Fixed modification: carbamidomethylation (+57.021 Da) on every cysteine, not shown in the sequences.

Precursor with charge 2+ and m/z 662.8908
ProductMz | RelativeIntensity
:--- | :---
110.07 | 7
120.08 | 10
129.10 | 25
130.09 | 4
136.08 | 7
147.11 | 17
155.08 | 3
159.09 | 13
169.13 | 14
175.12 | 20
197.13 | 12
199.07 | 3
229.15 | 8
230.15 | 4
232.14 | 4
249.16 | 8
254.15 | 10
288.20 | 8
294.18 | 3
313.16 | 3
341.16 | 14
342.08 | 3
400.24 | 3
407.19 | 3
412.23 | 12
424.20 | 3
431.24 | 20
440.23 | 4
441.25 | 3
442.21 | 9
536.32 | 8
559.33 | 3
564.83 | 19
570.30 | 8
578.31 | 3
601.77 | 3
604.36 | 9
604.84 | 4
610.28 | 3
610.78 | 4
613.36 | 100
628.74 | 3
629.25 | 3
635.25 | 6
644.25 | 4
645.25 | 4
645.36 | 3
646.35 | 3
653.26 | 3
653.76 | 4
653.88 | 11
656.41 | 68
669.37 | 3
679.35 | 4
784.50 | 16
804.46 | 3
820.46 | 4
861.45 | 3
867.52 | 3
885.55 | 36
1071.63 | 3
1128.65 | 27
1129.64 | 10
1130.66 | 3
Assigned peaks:
y1 +R: 175.12
y2 +G: 232.14
y6: 656.41
y7 +K: 784.50
y8 +T: 885.55
y9 +W: 1071.63
y9(2+): 536.32
y10 +G: 1128.65
y10(2+): 564.83
y11(2+) +P: 613.36
b2 +VP: 197.13
b3 +G: 254.15
b4 +W: 440.23
b6 +TK: 669.37
y11-H2O(2+): 604.36
y11-NH3(2+): 604.84
a2: 169.13
a4: 412.23
precursor-H2O(2+): 653.88
int PG: 155.08
int TK: 230.15
int PGW: 341.16
int PGWT: 442.21
int PGWTK: 570.30
W immonium: 159.09
Peptide: VPGWTKPITIGR (99%)
PTMs: none
Precursor mass error: +0.6 ppm
Bonds covered: 8 of 11
Order not shown by the fragments: P7-I10

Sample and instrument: The sample was taken from Homo sapiens. The sample: run type: fraction series; strain: Hep3B; material: cells; health: hepatocellular carcinoma; method: Q Exactive, data-dependent LC-MS/MS; fraction: fraction 18. These are HCD spectra.